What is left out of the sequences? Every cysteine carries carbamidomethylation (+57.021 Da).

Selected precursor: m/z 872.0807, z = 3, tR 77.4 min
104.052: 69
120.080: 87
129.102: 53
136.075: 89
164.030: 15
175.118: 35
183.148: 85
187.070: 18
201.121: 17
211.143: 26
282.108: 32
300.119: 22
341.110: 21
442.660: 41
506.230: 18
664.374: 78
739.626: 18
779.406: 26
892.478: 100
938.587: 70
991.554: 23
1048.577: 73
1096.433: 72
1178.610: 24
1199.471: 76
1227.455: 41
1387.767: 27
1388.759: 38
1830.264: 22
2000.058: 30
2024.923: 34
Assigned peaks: 175.118 is y1 +R | 664.374 is y5 | 779.406 is y6 +D | 892.478 is y7 +I | 991.554 is y8 +V | 1048.577 is y9 +G | 1387.767 is y12 +PLE | 506.230 is b4 | 1096.433 is b9 | 1227.455 is b10 +M | 1199.471 is a10 | 183.148 is internal PL-CO | 187.070 is internal EG | 211.143 is internal PL | 104.052 is imm(M) | 120.080 is imm(F) | 136.075 is imm(Y) | 1388.759 is y12 iso1
First choice: FRSDEESMNMPLEGVIDYVVQR [fairly confident, 90%]
Intensity explained: 71%

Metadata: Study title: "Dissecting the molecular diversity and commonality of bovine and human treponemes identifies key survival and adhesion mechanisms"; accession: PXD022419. Experimental condition: material: cell pellet. The peptides result from digestion with trypsin. MS/MS acquired on Q Exactive.